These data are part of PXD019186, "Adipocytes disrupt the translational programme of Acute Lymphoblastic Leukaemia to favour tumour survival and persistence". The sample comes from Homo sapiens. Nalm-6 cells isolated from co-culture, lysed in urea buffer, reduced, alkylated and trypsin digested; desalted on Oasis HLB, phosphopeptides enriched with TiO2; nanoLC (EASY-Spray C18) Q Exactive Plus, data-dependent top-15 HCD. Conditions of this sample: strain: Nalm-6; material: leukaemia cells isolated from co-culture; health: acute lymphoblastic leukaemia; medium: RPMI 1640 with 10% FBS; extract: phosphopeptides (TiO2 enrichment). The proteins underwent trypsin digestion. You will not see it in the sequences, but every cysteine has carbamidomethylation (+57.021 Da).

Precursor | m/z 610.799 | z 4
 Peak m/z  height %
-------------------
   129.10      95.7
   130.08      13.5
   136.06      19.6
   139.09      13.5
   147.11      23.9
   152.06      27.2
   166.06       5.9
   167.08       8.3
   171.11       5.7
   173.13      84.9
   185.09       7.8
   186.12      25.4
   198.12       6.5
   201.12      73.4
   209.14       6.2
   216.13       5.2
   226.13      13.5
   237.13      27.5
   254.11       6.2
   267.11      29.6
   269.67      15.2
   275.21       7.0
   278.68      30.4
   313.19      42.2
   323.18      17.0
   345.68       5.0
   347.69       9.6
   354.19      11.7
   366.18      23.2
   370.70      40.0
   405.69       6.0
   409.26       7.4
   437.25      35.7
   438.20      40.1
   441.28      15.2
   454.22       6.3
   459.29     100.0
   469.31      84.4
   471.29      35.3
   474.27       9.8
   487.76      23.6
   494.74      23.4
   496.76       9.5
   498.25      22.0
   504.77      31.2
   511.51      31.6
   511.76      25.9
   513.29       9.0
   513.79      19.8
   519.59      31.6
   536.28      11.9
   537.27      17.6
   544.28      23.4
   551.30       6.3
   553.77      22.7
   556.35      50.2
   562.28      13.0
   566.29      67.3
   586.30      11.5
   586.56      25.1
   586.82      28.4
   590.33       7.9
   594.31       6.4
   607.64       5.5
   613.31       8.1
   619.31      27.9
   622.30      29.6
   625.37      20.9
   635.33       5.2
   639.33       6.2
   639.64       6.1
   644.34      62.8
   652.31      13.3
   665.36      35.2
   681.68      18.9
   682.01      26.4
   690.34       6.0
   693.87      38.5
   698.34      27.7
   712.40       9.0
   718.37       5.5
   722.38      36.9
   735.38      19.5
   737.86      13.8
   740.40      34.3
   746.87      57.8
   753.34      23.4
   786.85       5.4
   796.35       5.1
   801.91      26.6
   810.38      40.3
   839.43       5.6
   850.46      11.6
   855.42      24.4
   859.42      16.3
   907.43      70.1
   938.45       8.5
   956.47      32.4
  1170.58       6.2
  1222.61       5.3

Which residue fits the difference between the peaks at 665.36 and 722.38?
Observed 57.02, residue mass 57.02, matched to glycine (G).

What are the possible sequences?
SLVHEVGKPPQDVTDDS(+79.97)PPSKK (99%)

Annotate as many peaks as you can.
459.29	y4
129.10	y1-H2O
173.13	a2
201.12	b2
566.29	b5
644.34	b12^2
746.87	y14-H3PO4^2
556.35	y5
313.19	y6-H3PO4^2
438.20	internal PPQD
370.70	y7-H3PO4^2
693.87	b13^2
722.38	b7
437.25	b4
665.36	b6
740.40	y7-H3PO4
956.47	y9-H3PO4
278.68	y5^2
267.11	internal HE
586.82	b11^2
698.34	y13-H3PO4^2
237.13	internal VH
801.91	b15^2
186.12	internal GK
586.56	precursor-H3PO4^4 M+1
855.42	y8-H3PO4
147.11	y1
366.18	internal VHE
625.37	y6-H3PO4
513.79	b10-H2O^2
537.27	internal PPQDV
859.42	b16^2
441.28	y4-H2O
269.67	y5-H2O^2
586.30	precursor-H3PO4^4
474.27	b9^2
167.08	internal PS-H2O
185.09	internal PS
409.26	a4
275.21	y2
198.12	internal SK-H2O
209.14	internal VH-CO
839.43	y16-H3PO4^2
786.85	y14-H2O^2
635.33	b12-H2O^2
216.13	internal SK

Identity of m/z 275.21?
m/z 275.21 is assigned as y2, that is, the last 2 residues (KK), charge 1+.

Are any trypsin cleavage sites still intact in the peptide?
1 altogether: after K21.

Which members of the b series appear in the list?
b2, b4, b5, b6, b7, b9, b11, b12, b13, b15 and b16.

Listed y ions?
y1, y2, y4 and y5.